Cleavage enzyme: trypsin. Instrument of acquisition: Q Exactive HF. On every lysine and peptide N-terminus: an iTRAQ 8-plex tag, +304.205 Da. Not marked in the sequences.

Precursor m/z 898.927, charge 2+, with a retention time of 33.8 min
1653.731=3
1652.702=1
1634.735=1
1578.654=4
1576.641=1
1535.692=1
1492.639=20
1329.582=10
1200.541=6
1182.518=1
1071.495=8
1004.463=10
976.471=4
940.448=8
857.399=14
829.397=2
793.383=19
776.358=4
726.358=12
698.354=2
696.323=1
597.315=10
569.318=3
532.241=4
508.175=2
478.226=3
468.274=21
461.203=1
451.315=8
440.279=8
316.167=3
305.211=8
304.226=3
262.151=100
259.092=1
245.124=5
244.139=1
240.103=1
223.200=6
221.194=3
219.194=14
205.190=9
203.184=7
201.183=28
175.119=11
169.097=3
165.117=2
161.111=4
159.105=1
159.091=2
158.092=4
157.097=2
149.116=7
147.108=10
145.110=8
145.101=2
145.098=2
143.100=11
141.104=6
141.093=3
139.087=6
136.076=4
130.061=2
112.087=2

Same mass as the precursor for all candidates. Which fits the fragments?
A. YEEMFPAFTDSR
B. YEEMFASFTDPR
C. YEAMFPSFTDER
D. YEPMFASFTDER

Best fit: A
Looking at matched b and y ions, we get 15 for A, 11 for B, 5 for C and 5 for D.

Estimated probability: 0.99
Matched peaks:
112.087 → R-NH3 immonium
136.076 → Y immonium
141.104 → internal PA-CO
158.092 → y1-NH3
169.097 → internal PA
175.119 → y1
244.139 → y2-H2O
245.124 → y2-NH3
259.092 → internal EE
262.151 → y2
305.211 → intact tag
440.279 → a1
461.203 → y4-NH3
468.274 → b1
478.226 → y4
532.241 → internal PAFTD
569.318 → a2
597.315 → b2
696.323 → y6
698.354 → a3
726.358 → b3
776.358 → y7-NH3
793.383 → y7
857.399 → b4
940.448 → y8
976.471 → a5
1004.463 → b5
1071.495 → y9
1182.518 → y10-H2O
1200.541 → y10
1329.582 → y11
1535.692 → b10